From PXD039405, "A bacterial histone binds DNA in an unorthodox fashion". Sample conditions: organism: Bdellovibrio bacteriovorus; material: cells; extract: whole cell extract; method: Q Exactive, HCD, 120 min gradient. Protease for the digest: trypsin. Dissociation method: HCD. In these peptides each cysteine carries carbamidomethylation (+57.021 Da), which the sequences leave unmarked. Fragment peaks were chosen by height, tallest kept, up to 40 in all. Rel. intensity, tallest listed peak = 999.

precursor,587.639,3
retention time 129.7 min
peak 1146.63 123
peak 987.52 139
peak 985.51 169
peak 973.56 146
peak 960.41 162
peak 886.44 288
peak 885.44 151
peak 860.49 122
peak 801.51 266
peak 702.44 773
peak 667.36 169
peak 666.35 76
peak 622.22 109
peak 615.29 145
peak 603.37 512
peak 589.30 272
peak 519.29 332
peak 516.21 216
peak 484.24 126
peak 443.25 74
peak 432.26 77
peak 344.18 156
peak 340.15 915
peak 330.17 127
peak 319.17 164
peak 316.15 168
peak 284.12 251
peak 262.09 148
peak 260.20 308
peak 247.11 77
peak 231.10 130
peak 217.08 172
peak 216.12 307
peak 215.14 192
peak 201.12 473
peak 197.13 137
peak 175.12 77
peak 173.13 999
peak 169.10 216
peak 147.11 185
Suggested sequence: SLDPAMTDEVVTEIIK
Estimated confidence: 99%
Mods: none | Calculated mass: 1759.8914 Da | Bond coverage: 9 of 15 | From protein: General secretion pathway protein GspK (B9G79_10930, A0A1Z3NDF9) | Species: Bdellovibrio bacteriovorus | Measured neutral mass: 1759.895 Da | Order taken from the database: S1-L2, P4-A5, T7-E9, T12-I14
Peak identities:
173.13	a2
702.44	y6
603.37	y5
201.12	b2
260.20	y2
801.51	y7
284.12	internal DPA
169.10	internal PA
516.21	internal PAMTD
147.11	y1
217.08	internal TD
316.15	b3
960.41	b9
344.18	internal TEI
615.29	b6
231.10	internal TE
330.17	internal VTE
484.24	b5
1146.63	y10
666.35	y12-NH3(2+)